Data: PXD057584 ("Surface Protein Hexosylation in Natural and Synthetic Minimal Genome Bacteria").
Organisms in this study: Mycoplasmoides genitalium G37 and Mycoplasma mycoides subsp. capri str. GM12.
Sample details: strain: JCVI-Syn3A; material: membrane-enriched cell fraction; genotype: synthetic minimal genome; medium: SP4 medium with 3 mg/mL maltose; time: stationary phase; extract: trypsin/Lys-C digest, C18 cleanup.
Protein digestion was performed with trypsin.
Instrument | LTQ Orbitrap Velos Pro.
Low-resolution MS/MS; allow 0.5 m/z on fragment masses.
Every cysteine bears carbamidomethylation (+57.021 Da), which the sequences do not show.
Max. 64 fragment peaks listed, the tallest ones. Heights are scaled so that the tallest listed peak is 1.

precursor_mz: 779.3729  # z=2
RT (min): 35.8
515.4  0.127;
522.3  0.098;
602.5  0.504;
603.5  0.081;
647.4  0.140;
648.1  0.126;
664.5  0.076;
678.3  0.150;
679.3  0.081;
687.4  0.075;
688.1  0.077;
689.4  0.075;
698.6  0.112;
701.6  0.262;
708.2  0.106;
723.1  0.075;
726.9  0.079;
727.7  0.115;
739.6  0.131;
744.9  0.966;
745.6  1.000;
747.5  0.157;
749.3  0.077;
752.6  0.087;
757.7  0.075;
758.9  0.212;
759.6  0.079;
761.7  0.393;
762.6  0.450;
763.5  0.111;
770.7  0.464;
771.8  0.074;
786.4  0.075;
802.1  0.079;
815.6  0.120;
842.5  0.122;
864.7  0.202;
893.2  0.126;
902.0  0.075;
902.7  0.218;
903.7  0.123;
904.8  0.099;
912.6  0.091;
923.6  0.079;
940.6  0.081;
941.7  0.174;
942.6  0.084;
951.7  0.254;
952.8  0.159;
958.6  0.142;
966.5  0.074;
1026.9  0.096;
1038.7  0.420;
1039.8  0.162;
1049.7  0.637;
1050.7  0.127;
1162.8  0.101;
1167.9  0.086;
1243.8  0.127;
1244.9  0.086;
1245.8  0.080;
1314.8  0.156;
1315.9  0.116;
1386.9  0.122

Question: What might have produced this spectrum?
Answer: YTMIFSHYAEAPK, probability 99%

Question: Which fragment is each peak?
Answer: y9 (1049.7) | prec-H2O++ (770.7) | y8 (902.7) | b11 (1314.8) | y6 (678.3) | y11++ (647.4) | y9 iso1 (1050.7) | y5 (515.4) | b10 (1243.8) | y8 iso1 (903.7) | y7 (815.6) | b11 iso1 (1315.9) | y10 (1162.8) | b10 iso1 (1244.9) | y6 iso1 (679.3)

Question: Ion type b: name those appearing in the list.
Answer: b10 and b11.

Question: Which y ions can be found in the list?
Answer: y5, y6, y7, y8, y9, y10 and y11.

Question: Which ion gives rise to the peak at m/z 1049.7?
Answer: The peak at m/z 1049.7 belongs to y9, i.e. the last 9 residues (FSHYAEAPK), charge 1+.